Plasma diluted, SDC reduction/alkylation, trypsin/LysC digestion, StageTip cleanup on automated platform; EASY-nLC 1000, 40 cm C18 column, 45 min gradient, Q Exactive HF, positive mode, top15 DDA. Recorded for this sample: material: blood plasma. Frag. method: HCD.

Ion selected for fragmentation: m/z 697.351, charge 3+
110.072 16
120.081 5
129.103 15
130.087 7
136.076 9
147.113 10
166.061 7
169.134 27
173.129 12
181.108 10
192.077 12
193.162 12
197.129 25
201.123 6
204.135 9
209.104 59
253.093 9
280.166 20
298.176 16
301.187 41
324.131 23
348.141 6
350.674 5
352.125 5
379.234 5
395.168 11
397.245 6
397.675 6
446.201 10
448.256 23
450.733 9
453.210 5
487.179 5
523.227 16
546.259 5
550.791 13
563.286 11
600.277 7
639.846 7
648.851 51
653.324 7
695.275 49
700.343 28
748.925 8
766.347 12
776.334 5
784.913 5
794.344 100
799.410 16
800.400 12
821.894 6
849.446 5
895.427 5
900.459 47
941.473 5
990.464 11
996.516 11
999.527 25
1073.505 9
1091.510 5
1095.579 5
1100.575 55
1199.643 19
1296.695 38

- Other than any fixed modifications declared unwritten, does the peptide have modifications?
  No, none.

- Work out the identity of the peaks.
  147.113: y_1, 204.135: y_2, 301.187: y_3, 448.256: y_4, 563.286: y_5, 700.343: y_6, 350.674: y_6^2+, 799.410: y_7, 900.459: y_8, 450.733: y_8^2+, 999.527: y_9, 1100.575: y_10, 550.791: y_10^2+, 1199.643: y_11, 1296.695: y_12, 648.851: y_12^2+, 941.473: y_18^2+, 209.104: b_2, 324.131: b_3, 395.168: b_4, 523.227: b_5, 695.275: b_7, 348.141: b_7^2+, 794.344: b_8, 397.675: b_8^2+, 446.201: b_9^2+, 990.464: b_10, 1091.510: b_11, 546.259: b_11^2+, 821.894: b_16^2+, 895.427: b_17^2+, 129.103: y_1-H2O, 130.087: y_1-NH3, 639.846: y_12-H2O^2+, 776.334: b_8-H2O, 1073.505: b_11-H2O, 181.108: a_2, 766.347: a_8, 169.134: internal VP-CO, 173.129: internal VT-CO, 197.129: internal VP, 201.123: internal VT, 253.093: internal HD, 280.166: internal PVT-H2O, 298.176: internal PVT, 397.245: internal VPVT, 453.210: internal TVHD, 110.072: immonium H, 120.081: immonium F

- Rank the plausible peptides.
  AHDAQGDVPVTVTVHDFPGK
Reliability: very strong

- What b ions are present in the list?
  b2, b3, b4, b5, b7, b8, b9, b10, b11, b16 and b17.

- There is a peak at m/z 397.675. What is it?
  m/z 397.675 corresponds to b_8^2+, i.e. the first 8 residues (AHDAQGDV), charge 2+.

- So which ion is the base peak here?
  The peak at m/z 794.344 is b_8: the first 8 residues (AHDAQGDV), charge 1+.

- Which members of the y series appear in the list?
  y1, y2, y3, y4, y5, y6, y7, y8, y9, y10, y11, y12 and y18.